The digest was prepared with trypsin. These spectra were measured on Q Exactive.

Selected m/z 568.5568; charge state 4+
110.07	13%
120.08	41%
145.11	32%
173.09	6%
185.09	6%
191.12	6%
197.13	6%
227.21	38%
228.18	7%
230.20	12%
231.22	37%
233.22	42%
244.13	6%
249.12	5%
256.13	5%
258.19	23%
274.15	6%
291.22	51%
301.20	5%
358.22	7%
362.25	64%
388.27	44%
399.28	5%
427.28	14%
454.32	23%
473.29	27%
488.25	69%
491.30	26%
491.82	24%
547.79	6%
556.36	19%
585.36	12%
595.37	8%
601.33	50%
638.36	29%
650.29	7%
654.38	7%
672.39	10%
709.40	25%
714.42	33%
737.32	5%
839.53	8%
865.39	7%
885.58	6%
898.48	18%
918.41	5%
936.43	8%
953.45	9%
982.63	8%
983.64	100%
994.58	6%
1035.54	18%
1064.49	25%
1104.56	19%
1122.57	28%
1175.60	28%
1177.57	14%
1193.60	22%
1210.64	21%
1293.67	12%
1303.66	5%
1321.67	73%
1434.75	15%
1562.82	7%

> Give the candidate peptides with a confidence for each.
[iTRAQ4plex]-LPVMSPEHSAQLQAFEAK[iTRAQ4plex]
Probability: 99%

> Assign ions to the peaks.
{"imm. H": 110.07, "imm. F": 120.08, "whole tag": 145.11, "SP internal": 185.09, "PV internal": 197.13, "a1": 230.20, "b1": 258.19, "y1": 291.22, "y2": 362.25, "b3": 454.32, "y3-H2O": 473.29, "y3": 491.30, "b4": 585.36, "y4": 638.36, "PEHSAQ internal": 650.29, "b5-H2O": 654.38, "b5": 672.39, "y5": 709.40, "b7": 898.48, "b8": 1035.54, "b9-H2O": 1104.56, "b9": 1122.57, "b10-H2O": 1175.60, "b10": 1193.60, "b11-H2O": 1303.66, "b11": 1321.67, "b12": 1434.75, "b13": 1562.82}
Further peaks fit a co-eluting peptide: [iTRAQ4plex]-EVDIIITTAAIPGK[iTRAQ4plex]PAPK[iTRAQ4plex] (4+, m/z 567.35): y2 388.27, b3 488.25, y4 556.36, b4 601.33, b5 714.42, y6 885.58, y7 982.63